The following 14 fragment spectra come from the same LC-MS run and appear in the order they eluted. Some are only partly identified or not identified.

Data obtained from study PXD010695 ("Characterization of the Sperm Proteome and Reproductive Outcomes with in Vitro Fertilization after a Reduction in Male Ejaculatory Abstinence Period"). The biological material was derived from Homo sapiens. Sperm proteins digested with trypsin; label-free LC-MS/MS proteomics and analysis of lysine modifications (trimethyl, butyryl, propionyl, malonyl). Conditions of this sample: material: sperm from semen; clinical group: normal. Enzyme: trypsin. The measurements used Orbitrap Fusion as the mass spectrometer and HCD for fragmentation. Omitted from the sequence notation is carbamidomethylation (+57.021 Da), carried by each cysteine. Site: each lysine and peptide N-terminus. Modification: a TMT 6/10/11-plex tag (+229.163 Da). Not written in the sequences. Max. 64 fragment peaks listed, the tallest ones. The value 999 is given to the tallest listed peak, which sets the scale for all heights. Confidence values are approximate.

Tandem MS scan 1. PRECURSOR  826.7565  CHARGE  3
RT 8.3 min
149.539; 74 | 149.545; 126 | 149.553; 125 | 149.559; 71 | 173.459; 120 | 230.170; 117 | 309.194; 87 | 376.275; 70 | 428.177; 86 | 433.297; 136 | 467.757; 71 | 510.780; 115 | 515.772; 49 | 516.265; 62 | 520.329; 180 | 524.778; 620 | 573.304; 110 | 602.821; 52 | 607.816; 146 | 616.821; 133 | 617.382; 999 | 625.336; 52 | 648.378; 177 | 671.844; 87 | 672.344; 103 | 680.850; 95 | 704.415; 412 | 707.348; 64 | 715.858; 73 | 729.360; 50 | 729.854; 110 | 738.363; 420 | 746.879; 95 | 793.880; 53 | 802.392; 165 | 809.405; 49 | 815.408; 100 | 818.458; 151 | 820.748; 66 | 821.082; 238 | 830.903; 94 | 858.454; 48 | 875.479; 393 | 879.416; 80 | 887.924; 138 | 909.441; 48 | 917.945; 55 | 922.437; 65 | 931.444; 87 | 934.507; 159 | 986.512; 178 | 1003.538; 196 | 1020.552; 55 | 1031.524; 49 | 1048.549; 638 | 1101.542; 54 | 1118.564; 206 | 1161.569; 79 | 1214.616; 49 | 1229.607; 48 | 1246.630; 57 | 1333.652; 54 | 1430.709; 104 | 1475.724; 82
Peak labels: none made
Hits: no confident match

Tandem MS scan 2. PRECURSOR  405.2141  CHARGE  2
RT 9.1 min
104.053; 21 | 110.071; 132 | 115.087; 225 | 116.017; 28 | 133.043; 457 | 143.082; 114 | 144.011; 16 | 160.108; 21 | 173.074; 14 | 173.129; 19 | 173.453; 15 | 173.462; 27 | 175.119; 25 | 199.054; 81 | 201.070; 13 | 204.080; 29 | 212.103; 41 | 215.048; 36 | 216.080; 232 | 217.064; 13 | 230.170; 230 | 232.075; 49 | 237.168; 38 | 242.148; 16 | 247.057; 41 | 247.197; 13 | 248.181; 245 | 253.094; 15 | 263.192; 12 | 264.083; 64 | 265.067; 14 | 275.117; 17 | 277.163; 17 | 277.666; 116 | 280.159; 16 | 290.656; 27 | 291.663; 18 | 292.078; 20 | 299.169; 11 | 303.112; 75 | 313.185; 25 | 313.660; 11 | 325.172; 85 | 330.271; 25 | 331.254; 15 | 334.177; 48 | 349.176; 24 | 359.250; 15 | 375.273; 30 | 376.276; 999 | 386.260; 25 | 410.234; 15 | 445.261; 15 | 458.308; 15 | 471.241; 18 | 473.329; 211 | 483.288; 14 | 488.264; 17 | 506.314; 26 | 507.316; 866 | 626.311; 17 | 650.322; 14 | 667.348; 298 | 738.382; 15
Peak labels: none made
Hits: unassigned

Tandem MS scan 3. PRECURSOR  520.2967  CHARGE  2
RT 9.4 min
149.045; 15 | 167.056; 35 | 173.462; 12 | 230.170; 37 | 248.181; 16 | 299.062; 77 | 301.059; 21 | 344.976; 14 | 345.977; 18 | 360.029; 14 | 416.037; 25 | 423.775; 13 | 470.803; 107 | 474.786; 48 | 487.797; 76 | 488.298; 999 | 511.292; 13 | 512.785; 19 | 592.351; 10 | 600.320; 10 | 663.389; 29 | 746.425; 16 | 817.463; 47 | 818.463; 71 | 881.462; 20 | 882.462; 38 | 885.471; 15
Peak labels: none made
Hits: unassigned

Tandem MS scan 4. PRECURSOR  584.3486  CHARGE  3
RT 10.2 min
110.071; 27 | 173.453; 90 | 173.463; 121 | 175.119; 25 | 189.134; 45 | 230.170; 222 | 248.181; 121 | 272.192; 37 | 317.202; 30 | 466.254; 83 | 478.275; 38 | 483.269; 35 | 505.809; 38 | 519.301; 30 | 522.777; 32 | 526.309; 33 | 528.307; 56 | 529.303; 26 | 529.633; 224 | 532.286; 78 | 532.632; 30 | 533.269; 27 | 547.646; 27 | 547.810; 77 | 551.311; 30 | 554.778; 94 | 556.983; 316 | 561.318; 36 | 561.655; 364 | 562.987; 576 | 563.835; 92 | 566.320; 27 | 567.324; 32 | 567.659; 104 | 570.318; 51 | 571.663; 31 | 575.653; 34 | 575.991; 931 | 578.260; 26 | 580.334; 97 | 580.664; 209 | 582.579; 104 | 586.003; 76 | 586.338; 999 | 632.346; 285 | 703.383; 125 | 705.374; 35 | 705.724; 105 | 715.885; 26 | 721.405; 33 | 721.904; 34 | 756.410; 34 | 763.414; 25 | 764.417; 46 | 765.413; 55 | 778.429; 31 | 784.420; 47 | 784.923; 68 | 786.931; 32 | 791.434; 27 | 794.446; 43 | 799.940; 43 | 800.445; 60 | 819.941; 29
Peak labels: none made
Hits: unknown

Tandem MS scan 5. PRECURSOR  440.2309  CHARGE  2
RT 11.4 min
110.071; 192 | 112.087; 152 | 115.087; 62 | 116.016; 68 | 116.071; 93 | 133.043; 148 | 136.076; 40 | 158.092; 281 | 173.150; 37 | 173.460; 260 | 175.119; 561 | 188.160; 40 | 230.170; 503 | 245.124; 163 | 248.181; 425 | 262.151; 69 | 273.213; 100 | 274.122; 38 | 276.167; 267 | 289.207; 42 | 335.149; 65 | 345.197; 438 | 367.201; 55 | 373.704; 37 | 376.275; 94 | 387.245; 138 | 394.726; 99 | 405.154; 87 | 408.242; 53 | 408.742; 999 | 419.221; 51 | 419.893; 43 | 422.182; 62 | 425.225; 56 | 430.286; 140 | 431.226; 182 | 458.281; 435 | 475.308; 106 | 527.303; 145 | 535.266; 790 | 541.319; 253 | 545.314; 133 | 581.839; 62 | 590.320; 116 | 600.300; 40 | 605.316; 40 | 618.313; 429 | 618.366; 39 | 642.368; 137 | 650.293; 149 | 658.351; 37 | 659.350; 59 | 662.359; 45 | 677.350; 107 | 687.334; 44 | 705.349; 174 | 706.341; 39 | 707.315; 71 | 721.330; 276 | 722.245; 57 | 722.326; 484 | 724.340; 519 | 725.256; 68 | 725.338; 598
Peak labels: none made
Hits: no confident match

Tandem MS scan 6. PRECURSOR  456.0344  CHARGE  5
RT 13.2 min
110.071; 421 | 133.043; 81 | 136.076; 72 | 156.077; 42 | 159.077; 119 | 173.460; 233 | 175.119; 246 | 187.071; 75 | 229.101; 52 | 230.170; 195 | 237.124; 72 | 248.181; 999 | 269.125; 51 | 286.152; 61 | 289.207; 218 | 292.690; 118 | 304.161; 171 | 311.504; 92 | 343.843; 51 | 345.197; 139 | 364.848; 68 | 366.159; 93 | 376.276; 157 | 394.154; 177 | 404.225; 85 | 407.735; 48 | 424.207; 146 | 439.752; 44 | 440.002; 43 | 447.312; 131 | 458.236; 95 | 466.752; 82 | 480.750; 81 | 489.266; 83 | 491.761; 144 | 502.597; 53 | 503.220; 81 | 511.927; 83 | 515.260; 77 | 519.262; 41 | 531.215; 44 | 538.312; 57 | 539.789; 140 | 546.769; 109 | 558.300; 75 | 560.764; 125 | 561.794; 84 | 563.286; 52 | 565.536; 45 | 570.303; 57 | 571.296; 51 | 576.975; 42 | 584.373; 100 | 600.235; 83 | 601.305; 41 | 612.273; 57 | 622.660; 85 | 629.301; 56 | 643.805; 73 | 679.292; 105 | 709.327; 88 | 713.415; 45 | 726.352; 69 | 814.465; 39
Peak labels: none made
Hits: unknown

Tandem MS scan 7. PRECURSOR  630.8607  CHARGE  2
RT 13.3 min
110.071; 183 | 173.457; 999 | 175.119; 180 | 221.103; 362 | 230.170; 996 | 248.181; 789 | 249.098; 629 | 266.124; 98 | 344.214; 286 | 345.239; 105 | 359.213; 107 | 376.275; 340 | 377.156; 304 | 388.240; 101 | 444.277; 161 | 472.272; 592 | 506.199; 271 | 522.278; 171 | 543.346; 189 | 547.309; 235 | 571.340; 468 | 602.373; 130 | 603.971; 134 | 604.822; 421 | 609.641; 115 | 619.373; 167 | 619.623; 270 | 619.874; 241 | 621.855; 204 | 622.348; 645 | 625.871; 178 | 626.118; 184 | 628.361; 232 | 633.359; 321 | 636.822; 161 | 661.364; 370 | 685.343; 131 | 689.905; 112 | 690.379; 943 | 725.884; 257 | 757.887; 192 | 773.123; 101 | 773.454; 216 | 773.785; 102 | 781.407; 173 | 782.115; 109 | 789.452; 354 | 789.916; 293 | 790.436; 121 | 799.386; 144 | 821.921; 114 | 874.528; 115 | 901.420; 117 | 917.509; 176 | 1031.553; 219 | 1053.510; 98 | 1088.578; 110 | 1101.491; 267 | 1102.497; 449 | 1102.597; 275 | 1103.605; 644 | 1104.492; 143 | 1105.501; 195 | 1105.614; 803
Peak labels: 376.275 y1 +K, 633.359 y3 +PC, 690.379 y4 +G, 789.452 y5 +V, 917.509 y6 +Q, 344.214 b1 +N, 472.272 b2 +Q, 571.340 b3 +V, 628.361 b4 +G, 444.277 a2, 543.346 a3, 621.855 precursor-H2O++, 622.348 precursor-NH3++, 230.170 whole tag
Hits:
  NQVGPCK [low, 60%]
  none of these [low, 40%]

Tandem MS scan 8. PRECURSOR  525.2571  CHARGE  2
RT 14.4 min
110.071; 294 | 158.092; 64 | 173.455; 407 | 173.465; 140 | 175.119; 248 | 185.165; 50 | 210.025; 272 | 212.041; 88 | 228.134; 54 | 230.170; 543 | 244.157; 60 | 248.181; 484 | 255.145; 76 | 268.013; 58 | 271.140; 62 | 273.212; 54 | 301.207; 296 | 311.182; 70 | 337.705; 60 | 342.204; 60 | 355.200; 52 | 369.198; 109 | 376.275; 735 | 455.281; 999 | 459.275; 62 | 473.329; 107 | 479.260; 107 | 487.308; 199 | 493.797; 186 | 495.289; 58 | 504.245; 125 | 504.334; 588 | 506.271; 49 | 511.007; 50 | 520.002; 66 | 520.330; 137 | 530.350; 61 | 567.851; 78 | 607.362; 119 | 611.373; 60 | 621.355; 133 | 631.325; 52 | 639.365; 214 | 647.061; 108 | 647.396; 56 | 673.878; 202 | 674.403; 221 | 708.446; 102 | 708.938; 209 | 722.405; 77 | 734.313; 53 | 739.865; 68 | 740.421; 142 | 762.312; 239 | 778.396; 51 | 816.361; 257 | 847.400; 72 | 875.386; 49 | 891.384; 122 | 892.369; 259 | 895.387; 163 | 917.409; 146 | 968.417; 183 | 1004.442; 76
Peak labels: none made
Hits: unknown

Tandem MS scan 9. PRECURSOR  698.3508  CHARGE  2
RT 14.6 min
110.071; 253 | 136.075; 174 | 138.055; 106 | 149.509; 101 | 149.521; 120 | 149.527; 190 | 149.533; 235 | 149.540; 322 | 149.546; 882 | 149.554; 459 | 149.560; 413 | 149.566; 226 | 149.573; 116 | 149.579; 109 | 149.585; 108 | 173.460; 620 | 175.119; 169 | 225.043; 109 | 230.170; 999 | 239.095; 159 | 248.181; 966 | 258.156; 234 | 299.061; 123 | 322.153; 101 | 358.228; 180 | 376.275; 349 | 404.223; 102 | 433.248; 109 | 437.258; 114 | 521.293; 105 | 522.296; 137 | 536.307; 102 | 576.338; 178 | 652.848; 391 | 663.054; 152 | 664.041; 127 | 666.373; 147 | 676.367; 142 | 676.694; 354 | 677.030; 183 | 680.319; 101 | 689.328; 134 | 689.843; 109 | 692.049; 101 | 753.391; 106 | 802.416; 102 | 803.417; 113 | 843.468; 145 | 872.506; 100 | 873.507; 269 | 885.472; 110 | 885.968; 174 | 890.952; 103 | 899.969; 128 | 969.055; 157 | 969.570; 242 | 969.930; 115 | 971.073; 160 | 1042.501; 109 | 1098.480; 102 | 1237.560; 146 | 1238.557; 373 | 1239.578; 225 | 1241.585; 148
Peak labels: none made
Hits: no confident match

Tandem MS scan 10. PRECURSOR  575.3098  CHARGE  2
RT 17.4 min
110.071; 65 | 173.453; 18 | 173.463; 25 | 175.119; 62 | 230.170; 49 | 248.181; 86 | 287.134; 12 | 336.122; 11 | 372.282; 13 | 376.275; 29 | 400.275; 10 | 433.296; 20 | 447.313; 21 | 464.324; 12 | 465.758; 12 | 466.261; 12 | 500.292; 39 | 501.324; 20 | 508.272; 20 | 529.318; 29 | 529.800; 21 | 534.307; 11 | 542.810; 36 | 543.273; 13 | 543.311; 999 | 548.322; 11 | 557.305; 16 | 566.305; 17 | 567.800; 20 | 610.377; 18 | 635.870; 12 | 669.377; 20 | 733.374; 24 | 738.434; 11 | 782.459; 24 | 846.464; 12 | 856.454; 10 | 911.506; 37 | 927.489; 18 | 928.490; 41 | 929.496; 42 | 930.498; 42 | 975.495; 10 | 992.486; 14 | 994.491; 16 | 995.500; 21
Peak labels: 175.119 y1 +R, 400.275 b2 +GL, 529.318 b3 +E, 733.374 b5 +M[Oxidation]G, 846.464 b6 +L, 975.495 b7 +E, 287.134 y2-NH3, 557.305 y5-CH4SO, 669.377 b5-CH4SO, 782.459 b6-CH4SO, 911.506 b7-CH4SO, 372.282 a2, 501.324 a3, 543.311 precursor-CH4SO++, 566.305 precursor-H2O++, 230.170 whole tag
Hits:
  GLEM[Oxidation]GLER [medium, 70%]
  none of these [very low, 30%]

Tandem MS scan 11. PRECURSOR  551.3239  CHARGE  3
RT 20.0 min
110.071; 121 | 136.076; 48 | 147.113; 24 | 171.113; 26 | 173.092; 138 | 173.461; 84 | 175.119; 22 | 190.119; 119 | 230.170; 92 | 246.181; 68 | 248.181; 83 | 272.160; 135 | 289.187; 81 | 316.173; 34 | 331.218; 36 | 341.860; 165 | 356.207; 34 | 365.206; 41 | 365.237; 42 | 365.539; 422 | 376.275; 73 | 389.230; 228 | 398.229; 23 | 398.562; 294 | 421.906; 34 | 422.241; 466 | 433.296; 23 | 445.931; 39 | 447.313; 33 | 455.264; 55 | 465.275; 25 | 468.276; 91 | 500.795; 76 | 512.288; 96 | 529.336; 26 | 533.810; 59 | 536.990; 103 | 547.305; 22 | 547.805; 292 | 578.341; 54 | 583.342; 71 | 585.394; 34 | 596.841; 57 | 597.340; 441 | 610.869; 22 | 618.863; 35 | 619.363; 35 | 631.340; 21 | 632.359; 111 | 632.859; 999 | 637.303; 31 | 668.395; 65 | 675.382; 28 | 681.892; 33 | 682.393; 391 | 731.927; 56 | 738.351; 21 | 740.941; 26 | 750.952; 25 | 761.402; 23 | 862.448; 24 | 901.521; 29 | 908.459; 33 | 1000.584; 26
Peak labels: none made
Hits: unassigned

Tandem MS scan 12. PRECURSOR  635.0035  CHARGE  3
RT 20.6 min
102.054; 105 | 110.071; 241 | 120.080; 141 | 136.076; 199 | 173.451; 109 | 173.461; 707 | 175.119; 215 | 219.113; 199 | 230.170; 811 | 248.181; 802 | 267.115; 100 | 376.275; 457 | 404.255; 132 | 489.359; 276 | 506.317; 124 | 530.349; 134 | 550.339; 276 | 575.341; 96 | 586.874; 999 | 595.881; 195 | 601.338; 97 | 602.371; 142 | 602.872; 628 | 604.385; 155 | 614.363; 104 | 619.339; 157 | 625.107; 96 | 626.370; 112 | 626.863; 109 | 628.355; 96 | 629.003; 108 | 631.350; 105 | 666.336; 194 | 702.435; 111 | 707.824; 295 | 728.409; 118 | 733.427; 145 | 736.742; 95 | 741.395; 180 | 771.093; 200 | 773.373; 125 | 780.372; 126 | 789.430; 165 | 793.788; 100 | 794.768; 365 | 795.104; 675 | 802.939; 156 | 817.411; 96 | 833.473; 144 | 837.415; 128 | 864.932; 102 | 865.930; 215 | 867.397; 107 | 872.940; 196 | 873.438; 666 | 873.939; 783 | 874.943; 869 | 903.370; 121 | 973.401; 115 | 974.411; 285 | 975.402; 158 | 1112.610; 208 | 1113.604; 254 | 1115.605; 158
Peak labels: 376.275 y1 +K, 489.359 y2 +L, 604.385 y3 +D, 733.427 y4 +E, 619.339 y8++, 780.372 b5, 867.397 b6 +S, 707.824 b10++, 629.003 precursor-H2O+++, 102.054 imm. E, 120.080 imm. F, 136.076 imm. Y, 230.170 whole tag
Hits:
  GYSENSFREDLK [fairly high, 90%]
PTMs: only the fixed ones
Error: -0.1 ppm
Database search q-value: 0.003
Species: Homo sapiens
Residues the ladder does not order: G1-E4, F7-R8

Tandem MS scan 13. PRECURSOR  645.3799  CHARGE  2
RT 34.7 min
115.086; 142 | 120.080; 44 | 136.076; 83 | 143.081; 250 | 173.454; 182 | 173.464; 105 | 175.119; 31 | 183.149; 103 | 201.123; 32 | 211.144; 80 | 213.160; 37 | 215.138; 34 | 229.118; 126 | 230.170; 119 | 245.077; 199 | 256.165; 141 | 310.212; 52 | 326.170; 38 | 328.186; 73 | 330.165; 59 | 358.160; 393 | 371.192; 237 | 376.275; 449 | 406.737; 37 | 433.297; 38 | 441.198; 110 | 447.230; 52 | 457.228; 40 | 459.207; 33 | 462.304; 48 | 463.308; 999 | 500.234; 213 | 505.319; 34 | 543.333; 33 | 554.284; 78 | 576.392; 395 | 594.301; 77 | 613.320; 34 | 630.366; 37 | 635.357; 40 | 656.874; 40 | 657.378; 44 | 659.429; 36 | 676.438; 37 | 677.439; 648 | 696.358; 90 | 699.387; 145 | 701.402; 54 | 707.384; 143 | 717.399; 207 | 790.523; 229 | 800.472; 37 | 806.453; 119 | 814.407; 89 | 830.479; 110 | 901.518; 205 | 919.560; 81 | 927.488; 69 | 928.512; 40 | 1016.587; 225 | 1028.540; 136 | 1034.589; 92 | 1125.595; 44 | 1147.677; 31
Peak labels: none made
Hits: unidentified

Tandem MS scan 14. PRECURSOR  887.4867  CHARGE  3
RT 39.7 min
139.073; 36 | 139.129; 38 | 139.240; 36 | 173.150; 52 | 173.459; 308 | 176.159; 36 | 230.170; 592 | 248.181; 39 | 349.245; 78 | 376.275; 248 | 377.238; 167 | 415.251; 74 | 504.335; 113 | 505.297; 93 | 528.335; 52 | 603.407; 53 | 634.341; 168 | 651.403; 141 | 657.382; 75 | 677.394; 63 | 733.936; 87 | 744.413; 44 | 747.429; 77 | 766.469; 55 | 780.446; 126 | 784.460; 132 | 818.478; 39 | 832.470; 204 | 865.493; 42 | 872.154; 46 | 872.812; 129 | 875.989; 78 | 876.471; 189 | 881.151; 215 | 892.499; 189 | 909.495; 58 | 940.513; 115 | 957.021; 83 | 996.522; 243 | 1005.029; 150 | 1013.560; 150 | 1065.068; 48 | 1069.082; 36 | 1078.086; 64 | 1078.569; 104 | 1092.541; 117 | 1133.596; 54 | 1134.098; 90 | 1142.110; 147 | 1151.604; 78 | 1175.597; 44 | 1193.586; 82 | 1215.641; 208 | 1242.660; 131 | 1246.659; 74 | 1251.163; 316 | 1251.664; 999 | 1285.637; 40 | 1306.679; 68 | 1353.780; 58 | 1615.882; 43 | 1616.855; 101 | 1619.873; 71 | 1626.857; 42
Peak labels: none made
Hits: no confident match
Seems to contain ions of: FQELESETLKSEEFQK (3+), giving 376.275 y1, 504.335 y2, 505.297 b2, 634.341 b3, 651.403 y3, 747.429 b4, 780.446 y4, 876.471 b5, 996.522 y6, 1092.541 b7, 1193.586 b8, 1306.679 b9, 1353.780 y7